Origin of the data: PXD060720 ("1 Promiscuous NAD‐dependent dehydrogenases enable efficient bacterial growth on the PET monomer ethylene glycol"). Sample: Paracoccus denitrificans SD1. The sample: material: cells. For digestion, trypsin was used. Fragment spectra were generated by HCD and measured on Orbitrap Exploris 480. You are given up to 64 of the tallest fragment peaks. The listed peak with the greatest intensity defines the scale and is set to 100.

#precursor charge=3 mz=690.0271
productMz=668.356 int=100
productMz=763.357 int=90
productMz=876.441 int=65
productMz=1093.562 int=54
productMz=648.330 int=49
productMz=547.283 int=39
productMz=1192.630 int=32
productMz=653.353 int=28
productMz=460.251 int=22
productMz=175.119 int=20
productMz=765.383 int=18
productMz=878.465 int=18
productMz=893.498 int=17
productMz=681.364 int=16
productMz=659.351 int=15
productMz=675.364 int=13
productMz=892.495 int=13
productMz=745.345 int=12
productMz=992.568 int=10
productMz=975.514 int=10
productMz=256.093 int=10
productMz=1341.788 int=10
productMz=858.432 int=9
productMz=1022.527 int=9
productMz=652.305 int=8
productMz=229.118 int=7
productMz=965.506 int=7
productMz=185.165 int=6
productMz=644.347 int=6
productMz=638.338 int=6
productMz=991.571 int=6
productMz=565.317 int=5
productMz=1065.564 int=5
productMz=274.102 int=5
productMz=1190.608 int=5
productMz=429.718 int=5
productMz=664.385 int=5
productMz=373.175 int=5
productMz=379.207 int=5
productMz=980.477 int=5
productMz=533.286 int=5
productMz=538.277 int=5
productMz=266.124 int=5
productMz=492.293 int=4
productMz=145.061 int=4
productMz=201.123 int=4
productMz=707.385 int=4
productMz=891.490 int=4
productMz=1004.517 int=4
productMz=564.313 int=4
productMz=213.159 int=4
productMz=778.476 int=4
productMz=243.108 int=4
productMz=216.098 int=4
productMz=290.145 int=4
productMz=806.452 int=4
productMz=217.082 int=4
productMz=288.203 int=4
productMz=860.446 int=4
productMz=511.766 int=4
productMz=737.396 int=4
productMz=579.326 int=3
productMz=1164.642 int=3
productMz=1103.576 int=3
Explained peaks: b2 = 145.061; y1 = 175.119; internal-VL-28 = 185.165; internal-LS = 201.123; internal-VL = 213.159; internal-SGA = 216.098; internal-SE = 217.082; internal-LD = 229.118; b3-18 = 256.093; internal-GAH = 266.124; b3 = 274.102; y2 = 290.145; y7-18^2 = 373.175; internal-IGAH = 379.207; y8-18^2 = 429.718; y4 = 460.251; b11^2 = 511.766; b12-18^2 = 538.277; y5 = 547.283; y6 = 648.330; b7 = 652.305; a8 = 737.396; y7-18 = 745.345; y7 = 763.357; b8 = 765.383; y8-18 = 858.432; y8 = 876.441; b9 = 878.465; b10 = 965.506; y9 = 975.514; b11-18 = 1004.517; b11 = 1022.527; a12 = 1065.564; b12 = 1093.562; y11 = 1103.576; a13 = 1164.642; y12 = 1190.608; b13 = 1192.630
Matches:
- GSEIGAHILSGAVLDTSGLDR - 99%
Formula: C87H146N26O32; Error: -0.1 ppm; Share of listed intensity explained: 66%; Cleavages seen: 15 of 20; Protein match: Electron transfer flavoprotein-ubiquinone oxidoreductase (Pden_0425, A1AZ45); Location: 44-64